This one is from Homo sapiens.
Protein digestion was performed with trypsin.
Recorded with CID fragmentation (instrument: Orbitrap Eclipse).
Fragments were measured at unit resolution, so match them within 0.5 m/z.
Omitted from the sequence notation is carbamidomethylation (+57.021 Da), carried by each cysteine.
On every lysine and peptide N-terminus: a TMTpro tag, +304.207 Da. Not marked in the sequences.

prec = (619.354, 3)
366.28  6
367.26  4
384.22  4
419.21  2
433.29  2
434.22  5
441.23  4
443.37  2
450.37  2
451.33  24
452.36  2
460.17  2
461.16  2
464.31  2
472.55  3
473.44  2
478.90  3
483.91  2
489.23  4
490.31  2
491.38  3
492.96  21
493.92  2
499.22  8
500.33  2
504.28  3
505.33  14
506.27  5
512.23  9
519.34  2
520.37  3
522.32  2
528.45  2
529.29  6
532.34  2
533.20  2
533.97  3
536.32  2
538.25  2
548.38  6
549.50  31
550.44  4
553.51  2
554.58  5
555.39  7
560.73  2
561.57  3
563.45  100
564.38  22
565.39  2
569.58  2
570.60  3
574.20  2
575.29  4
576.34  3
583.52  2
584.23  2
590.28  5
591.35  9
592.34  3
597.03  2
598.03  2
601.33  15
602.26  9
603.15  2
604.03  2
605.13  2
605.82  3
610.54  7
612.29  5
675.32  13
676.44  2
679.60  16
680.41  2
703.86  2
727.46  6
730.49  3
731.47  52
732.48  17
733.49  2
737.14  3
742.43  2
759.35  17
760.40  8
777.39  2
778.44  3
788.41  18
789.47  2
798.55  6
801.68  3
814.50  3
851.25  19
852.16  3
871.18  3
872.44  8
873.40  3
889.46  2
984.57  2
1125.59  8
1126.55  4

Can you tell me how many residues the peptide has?
Residues: 14.

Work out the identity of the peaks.
384.22 y3 +EVH, 499.22 y4 +D, 612.29 y5 +I, 759.35 y6 +F, 872.44 y7 +L, 1125.59 y10 +PGV, 563.45 y10²⁺, 505.33 b2 +AE, 731.47 b4 +II, 984.57 b7 +PGV, 492.96 b7²⁺, 549.50 b8²⁺ +L, 679.60 b10²⁺ +FI, 851.25 b13²⁺ +DEV, 601.33 b3-NH3, 500.33 y4 isotope, 506.27 b2 isotope, 732.48 b4 isotope, 760.40 y6 isotope, 873.40 y7 isotope, 1126.55 y10 isotope

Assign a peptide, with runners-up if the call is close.
- AEIIPGVLFIDEVH	0.99

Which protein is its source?
RuvB-like 2 (RUVBL2, Q9Y230), residues 289 to 302.

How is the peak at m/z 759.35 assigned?
The m/z 759.35 peak is y6, meaning the last 6 residues (FIDEVH), charge 1+.

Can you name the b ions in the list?
b2, b4, b7, b8, b10 and b13.